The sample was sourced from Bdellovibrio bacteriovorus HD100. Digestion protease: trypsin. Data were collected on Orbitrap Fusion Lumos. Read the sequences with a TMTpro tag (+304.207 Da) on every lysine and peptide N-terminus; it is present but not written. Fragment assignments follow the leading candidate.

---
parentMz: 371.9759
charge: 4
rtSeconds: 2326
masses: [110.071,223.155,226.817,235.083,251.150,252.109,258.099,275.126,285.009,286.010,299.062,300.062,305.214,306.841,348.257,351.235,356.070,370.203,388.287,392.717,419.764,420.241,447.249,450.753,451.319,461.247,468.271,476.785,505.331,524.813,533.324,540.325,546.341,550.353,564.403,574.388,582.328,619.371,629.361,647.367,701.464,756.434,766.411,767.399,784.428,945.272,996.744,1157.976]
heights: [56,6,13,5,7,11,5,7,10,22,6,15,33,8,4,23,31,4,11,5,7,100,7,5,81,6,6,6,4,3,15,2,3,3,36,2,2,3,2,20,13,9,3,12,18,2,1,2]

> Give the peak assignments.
[(451.319, "y(1)"), (564.403, "y(2)"), (701.464, "y(3)"), (351.235, "y(3)(2+)"), (419.764, "y(4)(2+)"), (476.785, "y(5)(2+)"), (420.241, "b(1)"), (533.324, "b(2)"), (647.367, "b(3)"), (784.428, "b(4)"), (392.717, "b(4)(2+)"), (461.247, "b(5)(2+)"), (468.271, "y(5)-NH3(2+)"), (524.813, "y(6)-NH3(2+)"), (629.361, "b(3)-H2O"), (766.411, "b(4)-H2O"), (767.399, "b(4)-NH3"), (505.331, "a(2)"), (619.371, "a(3)"), (756.434, "a(4)"), (223.155, "internal HL-CO"), (251.150, "internal HL"), (252.109, "internal NH"), (275.126, "internal HH"), (110.071, "imm H"), (305.214, "whole tag")]

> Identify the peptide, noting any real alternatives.
DLNHHLK (0.99)

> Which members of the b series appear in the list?
b1, b2, b3, b4 and b5.